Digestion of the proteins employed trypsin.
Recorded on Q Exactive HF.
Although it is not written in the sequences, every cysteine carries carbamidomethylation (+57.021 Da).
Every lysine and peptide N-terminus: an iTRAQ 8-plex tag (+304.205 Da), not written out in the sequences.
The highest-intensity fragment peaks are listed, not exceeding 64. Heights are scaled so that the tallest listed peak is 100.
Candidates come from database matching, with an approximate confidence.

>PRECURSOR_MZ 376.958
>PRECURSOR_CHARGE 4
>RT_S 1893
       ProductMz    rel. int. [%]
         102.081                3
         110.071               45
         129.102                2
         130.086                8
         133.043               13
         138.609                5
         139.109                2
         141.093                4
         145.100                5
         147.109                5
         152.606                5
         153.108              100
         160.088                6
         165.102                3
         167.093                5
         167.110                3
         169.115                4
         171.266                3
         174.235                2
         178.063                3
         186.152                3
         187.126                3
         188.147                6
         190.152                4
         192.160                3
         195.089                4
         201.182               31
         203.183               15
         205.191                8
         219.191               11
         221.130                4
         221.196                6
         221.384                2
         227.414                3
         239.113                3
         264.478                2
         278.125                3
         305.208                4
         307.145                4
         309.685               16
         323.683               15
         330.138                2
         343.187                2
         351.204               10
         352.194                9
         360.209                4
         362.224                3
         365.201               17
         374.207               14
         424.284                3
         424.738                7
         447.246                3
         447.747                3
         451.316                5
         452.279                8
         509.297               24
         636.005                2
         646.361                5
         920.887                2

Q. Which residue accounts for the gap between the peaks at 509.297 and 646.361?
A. That is a gap of 137.064, so it matches histidine (H) (residue mass 137.059).

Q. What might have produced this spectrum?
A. FGHTFCK
Confidence in the match: 99%

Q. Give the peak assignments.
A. 110.071 [immonium H] | 509.297 [b2] | 365.201 [b4-H2O(2+)] | 323.683 [b3(2+)] | 374.207 [b4(2+)] | 133.043 [immonium C(cam)] | 452.279 [b1] | 646.361 [b3] | 451.316 [y1] | 447.747 [b5(2+)] | 424.284 [a1]

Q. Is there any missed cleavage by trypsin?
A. None present.

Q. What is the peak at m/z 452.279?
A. m/z 452.279 is labelled b1, which refers to the first residue (F), charge 1+.

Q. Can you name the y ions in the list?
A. y1.

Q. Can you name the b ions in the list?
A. b1, b2, b3, b4 and b5.